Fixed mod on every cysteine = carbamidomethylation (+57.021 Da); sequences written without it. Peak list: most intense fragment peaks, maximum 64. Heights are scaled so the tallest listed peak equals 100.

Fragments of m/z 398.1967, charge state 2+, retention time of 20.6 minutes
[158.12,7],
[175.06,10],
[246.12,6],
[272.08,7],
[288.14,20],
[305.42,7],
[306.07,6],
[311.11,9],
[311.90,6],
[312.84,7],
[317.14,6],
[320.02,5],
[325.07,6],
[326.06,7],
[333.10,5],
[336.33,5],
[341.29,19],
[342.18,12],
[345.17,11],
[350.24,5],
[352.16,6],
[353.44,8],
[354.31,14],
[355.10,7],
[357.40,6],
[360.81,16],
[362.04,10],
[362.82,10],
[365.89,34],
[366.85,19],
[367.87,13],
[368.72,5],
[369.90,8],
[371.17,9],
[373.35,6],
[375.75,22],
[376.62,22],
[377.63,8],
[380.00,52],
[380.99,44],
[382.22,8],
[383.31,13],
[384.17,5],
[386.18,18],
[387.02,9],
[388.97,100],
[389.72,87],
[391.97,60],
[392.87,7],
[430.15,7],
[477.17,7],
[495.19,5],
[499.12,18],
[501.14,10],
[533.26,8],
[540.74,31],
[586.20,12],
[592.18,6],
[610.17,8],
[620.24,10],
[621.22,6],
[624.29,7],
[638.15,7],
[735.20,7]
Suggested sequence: M[Oxidation]M[Oxidation]ALAAR - 99%
Modifications: oxidation on M1 and oxidation on M2; Chemical formula: C31H58N10O10S2; Precursor mass error: +1.2 ppm; Matched intensity: 18%; Bonds covered: 5 of 6; Protein's organism: Escherichia coli
Explained peaks: y1 (175.06); y2 (246.12); y3 (317.14); b3 (365.89); precursor-H2O^2+ (388.97); y4 (430.15); y5 (501.14)

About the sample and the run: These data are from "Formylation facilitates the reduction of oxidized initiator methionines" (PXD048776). The material is from Escherichia coli. Sample details: method: C18 nanoLC, Orbitrap Fusion Lumos, positive mode, DDA CID. Digestion protease: trypsin. How were the ions fragmented? By CID. Low-resolution MS/MS; allow 0.5 m/z on fragment masses.